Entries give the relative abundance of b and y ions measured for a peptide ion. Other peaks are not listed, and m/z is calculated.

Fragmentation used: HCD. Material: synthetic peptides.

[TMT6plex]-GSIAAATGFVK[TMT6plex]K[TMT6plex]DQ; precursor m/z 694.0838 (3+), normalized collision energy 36
147.076;50 <y(1)>
287.192;50 <b(1)>
374.224;75 <b(2)>
487.308;75 <b(3)>
488.813;25 <y(4)++>
538.347;25 <y(5)++>
558.345;100 <b(4)>
619.361;50 <y(3)>
629.382;100 <b(5)>
640.392;50 <y(7)++>
690.916;50 <y(8)++>
700.419;75 <b(6)>
726.435;25 <y(9)++>
731.445;50 <b(11)++>
761.953;25 <y(10)++>
797.472;50 <y(11)++>
801.467;25 <b(7)>
854.014;25 <y(12)++>
858.488;25 <b(8)>
976.619;25 <y(4)>
1005.557;25 <b(9)>

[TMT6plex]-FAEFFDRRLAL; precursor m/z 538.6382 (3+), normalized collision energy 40
132.102;18 <y(1)>
203.139;7 <y(2)>
314.716;51 <y(5)++>
377.239;28 <b(1)>
448.276;52 <b(2)>
472.324;7 <y(4)>
519.298;22 <y(8)++>
571.795;5 <b(7)++>
577.318;100 <b(3)>
619.338;7 <y(10)++>
628.425;8 <y(5)>
724.387;29 <b(4)>
871.455;3 <b(5)>
986.482;15 <b(6)>

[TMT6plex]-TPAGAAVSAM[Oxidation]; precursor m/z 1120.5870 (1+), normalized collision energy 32
166.053;4 <y(1)>
237.090;3 <y(2)>
324.122;5 <y(3)>
331.218;69 <b(1)>
423.191;3 <y(4)>
428.271;1 <b(2)>
494.228;2 <y(5)>
499.308;23 <b(3)>
556.329;24 <b(4)>
622.286;1 <y(7)>
627.366;59 <b(5)>
698.403;100 <b(6)>
790.376;21 <y(9)>
797.472;83 <b(7)>
884.504;44 <b(8)>
955.541;24 <b(9)>

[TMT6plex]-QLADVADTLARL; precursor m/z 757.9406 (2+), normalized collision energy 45
358.229;83 <b(1)>
359.240;13 <y(3)>
471.313;34 <b(2)>
472.324;16 <y(4)>
542.350;20 <b(3)>
573.372;59 <y(5)>
657.377;100 <b(4)>
688.399;4 <y(6)>
756.445;24 <b(5)>
759.436;4 <y(7)>
827.482;11 <b(6)>
858.504;26 <y(8)>
942.509;51 <b(7)>
973.531;2 <y(9)>
1044.568;4 <y(10)>
1157.652;5 <y(11)>

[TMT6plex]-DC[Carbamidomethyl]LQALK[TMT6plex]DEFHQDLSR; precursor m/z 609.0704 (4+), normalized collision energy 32
175.119;9 <y(1)>
309.664;9 <y(5)++>
375.235;27 <y(3)>
378.193;64 <y(6)++>
451.728;45 <y(7)++>
490.262;36 <y(4)>
505.228;36 <b(2)>
516.249;18 <y(8)++>
605.990;27 <y(13)+++>
618.312;100 <b(3)>
644.378;18 <b(7)++>
648.673;18 <b(12)+++>
687.016;27 <b(13)+++>
701.892;64 <b(8)++>
746.370;9 <b(4)>
752.391;27 <y(10)++>
755.379;27 <y(6)>
766.413;82 <b(9)++>
808.933;18 <y(11)++>
817.408;9 <b(5)>
839.947;55 <b(10)++>
844.452;27 <y(12)++>
908.481;9 <y(13)++>

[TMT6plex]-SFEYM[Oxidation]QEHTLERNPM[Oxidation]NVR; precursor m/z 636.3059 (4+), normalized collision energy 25
175.119;10 <y(1)>
316.663;10 <y(5)++>
451.735;10 <y(7)++>
461.570;30 <y(11)+++>
516.256;20 <y(8)++>
572.798;30 <y(9)++>
593.313;60 <b(3)>
596.282;20 <y(14)+++>
623.322;60 <y(10)++>
649.290;30 <b(8)++>
650.637;30 <y(15)+++>
691.852;100 <y(11)++>
699.813;10 <b(9)++>
756.377;90 <b(4)>
790.035;20 <b(17)+++>
820.402;50 <y(13)++>
903.412;20 <b(5)>
1160.513;10 <b(7)>

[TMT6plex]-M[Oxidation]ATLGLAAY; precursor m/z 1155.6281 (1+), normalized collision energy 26
377.206;14 <b(1)>
448.243;15 <b(2)>
549.290;27 <b(3)>
607.345;1 <y(6)>
662.374;51 <b(4)>
708.393;2 <y(7)>
719.396;36 <b(5)>
779.430;2 <y(8)>
832.480;84 <b(6)>
903.517;100 <b(7)>
974.554;89 <b(8)>

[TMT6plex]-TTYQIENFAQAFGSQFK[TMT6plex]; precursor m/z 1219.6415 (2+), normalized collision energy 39
331.218;32 <b(1)>
376.276;67 <y(1)>
432.266;37 <b(2)>
523.344;37 <y(2)>
595.329;37 <b(3)>
651.403;11 <y(3)>
723.387;100 <b(4)>
738.435;15 <y(4)>
795.456;58 <y(5)>
836.472;35 <b(5)>
942.525;39 <y(6)>
965.514;39 <b(6)>
1013.562;34 <y(7)>
1079.557;35 <b(7)>
1141.620;16 <y(8)>
1212.657;21 <y(9)>
1359.726;9 <y(10)>
1425.721;11 <b(10)>

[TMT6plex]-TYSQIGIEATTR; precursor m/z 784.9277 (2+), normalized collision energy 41
175.119;77 <y(1)>
276.167;19 <y(2)>
331.218;62 <b(1)>
377.214;10 <y(3)>
448.251;63 <y(4)>
494.281;32 <b(2)>
577.294;13 <y(5)>
581.313;40 <b(3)>
690.378;7 <y(6)>
709.372;100 <b(4)>
747.400;33 <y(7)>
822.456;31 <b(5)>
860.484;19 <y(8)>
879.477;89 <b(6)>
988.542;10 <y(9)>
992.561;17 <b(7)>
1075.574;25 <y(10)>
1121.604;15 <b(8)>
1192.641;4 <b(9)>
1238.638;22 <y(11)>

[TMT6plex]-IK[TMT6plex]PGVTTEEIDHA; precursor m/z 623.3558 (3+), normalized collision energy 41
227.114;100 <y(2)>
228.116;8 <y(4)++>
342.141;25 <y(3)>
343.254;36 <b(1)>
350.760;36 <b(2)++>
427.797;30 <b(4)++>
477.331;45 <b(5)++>
527.855;49 <b(6)++>
578.379;48 <b(7)++>
642.900;93 <b(8)++>
700.512;24 <b(2)>
707.421;72 <b(9)++>
821.477;20 <b(11)++>

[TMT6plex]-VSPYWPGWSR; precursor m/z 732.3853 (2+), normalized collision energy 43
175.119;65 <y(1)>
262.151;17 <y(2)>
329.239;100 <b(1)>
416.271;79 <b(2)>
448.230;7 <y(3)>
505.252;5 <y(4)>
513.323;4 <b(3)>
602.305;52 <y(5)>
676.387;53 <b(4)>
788.384;11 <y(6)>
862.466;14 <b(5)>
951.447;4 <y(7)>
1016.540;5 <b(7)>
1048.500;17 <y(8)>
1135.532;16 <y(9)>

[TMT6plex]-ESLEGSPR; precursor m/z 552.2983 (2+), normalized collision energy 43
175.119;51 <y(1)>
272.172;41 <y(2)>
359.213;51 <b(1)>
416.225;80 <y(4)>
446.245;51 <b(2)>
545.268;13 <y(5)>
559.329;49 <b(3)>
658.352;10 <y(6)>
688.371;51 <b(4)>
745.384;100 <y(7)>
832.425;35 <b(6)>